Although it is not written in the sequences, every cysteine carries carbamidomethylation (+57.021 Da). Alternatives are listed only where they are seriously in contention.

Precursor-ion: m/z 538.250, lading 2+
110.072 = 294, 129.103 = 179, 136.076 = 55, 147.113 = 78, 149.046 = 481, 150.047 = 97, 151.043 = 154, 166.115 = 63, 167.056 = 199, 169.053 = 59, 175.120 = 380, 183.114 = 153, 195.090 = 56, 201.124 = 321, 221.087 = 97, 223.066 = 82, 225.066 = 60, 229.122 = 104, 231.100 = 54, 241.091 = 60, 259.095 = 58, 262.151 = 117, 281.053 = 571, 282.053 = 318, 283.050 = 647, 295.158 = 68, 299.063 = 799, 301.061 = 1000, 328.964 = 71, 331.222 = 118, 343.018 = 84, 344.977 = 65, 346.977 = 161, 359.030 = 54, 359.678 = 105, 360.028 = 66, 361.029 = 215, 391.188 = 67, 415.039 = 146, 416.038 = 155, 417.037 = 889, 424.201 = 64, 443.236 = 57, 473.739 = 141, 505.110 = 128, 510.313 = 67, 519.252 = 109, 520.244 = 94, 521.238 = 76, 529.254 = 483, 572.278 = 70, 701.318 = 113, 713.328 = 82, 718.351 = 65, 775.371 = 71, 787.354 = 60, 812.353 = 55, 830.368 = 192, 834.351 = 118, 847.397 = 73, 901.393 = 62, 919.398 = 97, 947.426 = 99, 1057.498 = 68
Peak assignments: 175.120 [y1], 201.124 [a2], 229.122 [b2], 295.158 [y4^2], 331.222 [y2], 359.678 [y5^2], 424.201 [y6^2], 443.236 [y3-NH3], 473.739 [y7^2], 529.254 [parent-H2O^2], 572.278 [y4-NH3], 701.318 [y5-NH3], 718.351 [y5], 830.368 [y6-NH3], 847.397 [y6], 901.393 [b7]
Candidates, best first:
1. EVEEEERR: probable
Elemental formula: C42H70N14O19
Calculated mass: 1074.4942 Da
Share of listed intensity explained: 21%
Backbone bonds with an ion: 6 of 7
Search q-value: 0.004
Measured neutral mass: 1074.485 Da
Order not shown by the fragments: none

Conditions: Sample organism: Homo sapiens. Anti-Flag immunoprecipitation with protein A/G agarose from LNCaP lysates, SDS-PAGE, Coomassie staining, excision of differential bands, in-gel digestion; LC-MS/MS on Q Exactive HF. The sample: strain: LNCaP; material: cells; health: prostate cancer; genotype: overexpression of Flag-VDAC1; treatment: anti-Flag pull-down of VDAC1; extract: anti-Flag immunoprecipitate, gel bands. The proteins had been digested by trypsin. Acquisition: HCD on Q Exactive HF.